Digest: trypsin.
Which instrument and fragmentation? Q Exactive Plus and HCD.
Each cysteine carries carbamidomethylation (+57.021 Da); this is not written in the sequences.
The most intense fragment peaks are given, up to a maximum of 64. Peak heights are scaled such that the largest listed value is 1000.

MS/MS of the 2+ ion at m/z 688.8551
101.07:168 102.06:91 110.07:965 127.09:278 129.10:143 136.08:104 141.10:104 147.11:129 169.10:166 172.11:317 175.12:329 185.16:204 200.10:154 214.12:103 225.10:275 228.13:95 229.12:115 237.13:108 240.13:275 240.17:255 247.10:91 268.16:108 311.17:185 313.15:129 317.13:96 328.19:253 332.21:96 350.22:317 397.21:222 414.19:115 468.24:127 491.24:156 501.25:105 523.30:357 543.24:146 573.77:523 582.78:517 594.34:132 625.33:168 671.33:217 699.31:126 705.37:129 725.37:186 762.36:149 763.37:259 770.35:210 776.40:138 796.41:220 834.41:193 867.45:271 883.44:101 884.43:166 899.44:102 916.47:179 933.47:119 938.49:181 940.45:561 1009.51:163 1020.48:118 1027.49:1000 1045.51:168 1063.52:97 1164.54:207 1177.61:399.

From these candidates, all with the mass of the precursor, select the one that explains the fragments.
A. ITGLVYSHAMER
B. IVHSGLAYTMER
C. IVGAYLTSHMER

B: IVHSGLAYTMER.

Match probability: 99%
What each peak is: immonium E 102.06; immonium H 110.07; immonium Y 136.08; y1 175.12; a2 185.16; b3-18 332.21; b3 350.22; y10-18^2 573.77; y10^2 582.78; y5 699.31; y6 770.35; y7 883.44; y8 940.45; y9 1027.49; y10 1164.54